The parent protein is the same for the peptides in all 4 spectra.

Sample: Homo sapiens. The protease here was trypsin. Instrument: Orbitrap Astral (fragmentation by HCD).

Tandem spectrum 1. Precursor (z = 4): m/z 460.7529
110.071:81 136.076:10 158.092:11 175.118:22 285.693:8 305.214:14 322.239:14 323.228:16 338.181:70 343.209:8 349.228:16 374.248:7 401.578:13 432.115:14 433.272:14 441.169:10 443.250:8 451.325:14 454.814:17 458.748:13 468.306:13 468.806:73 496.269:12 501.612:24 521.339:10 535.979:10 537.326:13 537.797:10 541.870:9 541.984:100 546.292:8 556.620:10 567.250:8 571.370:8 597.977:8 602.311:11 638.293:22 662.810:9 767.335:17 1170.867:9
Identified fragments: 175.118 (y1) | 338.181 (y2) | 567.250 (y4) | 638.293 (y5) | 767.335 (y6) | 433.272 (b1) | 468.806 (b3++) | 401.578 (b5+++) | 501.612 (b8+++) | 158.092 (y1-NH3) | 110.071 (imm(H)) | 136.076 (imm(Y)) | 305.214 (intact tag)
Potential peptides:
  [+304.2071]-QAK[+304.2071]HEANDYR | 0.99

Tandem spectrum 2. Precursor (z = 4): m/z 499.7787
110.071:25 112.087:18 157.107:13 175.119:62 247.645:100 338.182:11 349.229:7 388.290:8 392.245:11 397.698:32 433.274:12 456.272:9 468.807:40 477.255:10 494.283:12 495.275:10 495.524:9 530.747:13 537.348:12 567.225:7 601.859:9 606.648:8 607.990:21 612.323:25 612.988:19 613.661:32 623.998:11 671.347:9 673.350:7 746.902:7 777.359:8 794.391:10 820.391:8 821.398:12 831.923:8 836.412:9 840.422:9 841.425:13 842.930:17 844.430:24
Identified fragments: 175.119 (y1) | 494.283 (y3) | 247.645 (y3++) | 794.391 (y6) | 397.698 (y6++) | 530.747 (y8++) | 746.902 (y9++) | 433.274 (b1) | 468.807 (b3++) | 537.348 (b4++) | 601.859 (b5++) | 607.990 (b10+++) | 157.107 (y1-H2O) | 477.255 (y3-NH3) | 777.359 (y6-NH3) | 495.275 (prec-H2O++++) | 495.524 (prec-NH3++++) | 110.071 (imm(H)) | 112.087 (imm(R-NH3))
Potential peptides:
  [+304.2071]-QAK[+304.2071]HEANDYRR | 0.99

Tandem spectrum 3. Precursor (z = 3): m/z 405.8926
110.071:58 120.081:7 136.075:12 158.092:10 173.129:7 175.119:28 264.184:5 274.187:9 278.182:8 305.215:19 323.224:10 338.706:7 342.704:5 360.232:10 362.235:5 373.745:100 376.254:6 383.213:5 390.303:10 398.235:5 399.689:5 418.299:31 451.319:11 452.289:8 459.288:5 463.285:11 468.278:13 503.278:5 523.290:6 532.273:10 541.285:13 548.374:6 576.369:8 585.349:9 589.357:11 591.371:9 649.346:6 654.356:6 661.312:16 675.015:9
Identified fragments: 175.119 (y1) | 274.187 (y2) | 532.273 (y4) | 661.312 (y5) | 399.689 (y6++) | 418.299 (b1) | 278.182 (b2++) | 342.704 (b3++) | 158.092 (y1-NH3) | 390.303 (a1) | 110.071 (imm(H)) | 305.215 (intact tag)
Potential peptides:
  [+304.2071]-IHEEEVR | 0.95

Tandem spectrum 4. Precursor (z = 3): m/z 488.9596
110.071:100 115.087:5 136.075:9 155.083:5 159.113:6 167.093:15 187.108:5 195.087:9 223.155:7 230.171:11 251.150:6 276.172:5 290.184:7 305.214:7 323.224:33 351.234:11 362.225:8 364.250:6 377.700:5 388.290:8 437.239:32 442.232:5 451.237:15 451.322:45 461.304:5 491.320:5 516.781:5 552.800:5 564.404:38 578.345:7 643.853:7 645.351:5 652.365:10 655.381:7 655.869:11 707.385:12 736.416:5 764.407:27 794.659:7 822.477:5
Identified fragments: 451.322 (y1) | 564.404 (y2) | 351.234 (y3++) | 491.320 (b2) | 578.345 (b3) | 707.385 (b4) | 764.407 (b5) | 451.237 (b6++) | 442.232 (b6-H2O++) | 364.250 (a1) | 736.416 (a5) | 159.113 (int(VS-CO)) | 167.093 (int(GH-CO)) | 187.108 (int(VS)) | 195.087 (int(GH)) | 223.155 (int(HL-CO)) | 251.150 (int(HL)) | 110.071 (imm(H)) | 305.214 (intact tag)
Potential peptides:
  [+304.2071]-SVSEGHLK[+304.2071] | 0.99

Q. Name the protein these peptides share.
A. Glial fibrillary acidic protein (GFAP, P14136).

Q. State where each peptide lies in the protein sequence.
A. IHEEEVR (203-209), QAKHEANDYR (277-286), QAKHEANDYRR (277-287), SVSEGHLK (398-405).

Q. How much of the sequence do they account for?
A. Sequence coverage is 6% (26 of 432 residues).